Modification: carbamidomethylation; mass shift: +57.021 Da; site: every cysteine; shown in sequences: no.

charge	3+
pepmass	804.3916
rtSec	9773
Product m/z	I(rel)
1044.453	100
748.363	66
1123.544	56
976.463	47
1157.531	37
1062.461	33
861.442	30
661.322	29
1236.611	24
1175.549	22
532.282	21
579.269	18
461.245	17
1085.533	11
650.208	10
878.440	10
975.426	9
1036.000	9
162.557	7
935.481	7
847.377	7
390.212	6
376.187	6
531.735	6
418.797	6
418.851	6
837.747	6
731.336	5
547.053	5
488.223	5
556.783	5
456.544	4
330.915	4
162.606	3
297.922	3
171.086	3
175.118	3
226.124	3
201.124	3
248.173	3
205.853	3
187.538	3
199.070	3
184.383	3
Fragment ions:
175.118 → y1
201.124 → internal-SI
376.187 → internal-LFD
390.212 → y3
461.245 → y4
488.223 → b8++
531.735 → b9++
532.282 → y5
579.269 → b10-H2O++
661.322 → y6
731.336 → y7-NH3
748.363 → y7
847.377 → b7
861.442 → y8
975.426 → b8
976.463 → y9
1044.453 → b9-H2O
1062.461 → b9
1123.544 → y10
1157.531 → b10-H2O
1175.549 → b10
1236.611 → y11
Leading candidate: NFAHYDVQSILFDLSEAATNR
ID confidence: confident
Mods: none
Theoretical neutral mass: 2410.1553 Da
Mass error: -1.0 ppm
Cleavages seen: 13 of 20
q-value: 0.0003
Observed mass: 2410.153 Da
Order not shown by the fragments: N1-V7, T19-N20

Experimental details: organism=Carassius carassius. Conditions of this sample: material: brain; extract: phosphopeptides (TiO2 enrichment). The protein sample was treated with trypsin for digestion. The peptides were measured on Q Exactive.